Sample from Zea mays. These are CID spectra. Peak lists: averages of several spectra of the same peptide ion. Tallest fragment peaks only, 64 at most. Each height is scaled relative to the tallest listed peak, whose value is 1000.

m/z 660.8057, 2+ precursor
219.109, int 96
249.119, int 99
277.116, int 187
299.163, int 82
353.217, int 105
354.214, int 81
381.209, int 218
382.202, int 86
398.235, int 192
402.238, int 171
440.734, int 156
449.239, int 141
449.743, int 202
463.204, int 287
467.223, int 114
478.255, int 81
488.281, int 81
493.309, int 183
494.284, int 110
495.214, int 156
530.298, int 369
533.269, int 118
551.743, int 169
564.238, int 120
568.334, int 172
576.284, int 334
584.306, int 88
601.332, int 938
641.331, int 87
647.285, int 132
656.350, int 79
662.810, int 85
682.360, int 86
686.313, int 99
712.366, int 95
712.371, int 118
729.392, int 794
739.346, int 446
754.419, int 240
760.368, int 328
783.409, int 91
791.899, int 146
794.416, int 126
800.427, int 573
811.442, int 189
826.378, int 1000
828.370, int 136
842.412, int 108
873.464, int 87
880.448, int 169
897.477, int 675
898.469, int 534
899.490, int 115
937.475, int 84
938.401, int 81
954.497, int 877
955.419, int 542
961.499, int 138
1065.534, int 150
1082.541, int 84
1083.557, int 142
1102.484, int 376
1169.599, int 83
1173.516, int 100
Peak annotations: y3+ +C[Carbamidomethyl]QR (463.20); y4+ +I (576.28); y5+ +Y (739.35); y6+ +S (826.38); y7+ +E (955.42); y8+ +F (1102.48); y8++ (551.74); y9+ +A (1173.52); b2+ +FA (219.11); b4+ +FE (495.21); y7-NH3+ (938.40); b5-H2O+ (564.24); a4+ (467.22)
Leading candidate: FAFESYIC[Carbamidomethyl]QR
Probability correct: 0.99
Also possible: none
Intensity explained: 27%; Bonds covered: 7 of 9; Order taken from the database: C8-R10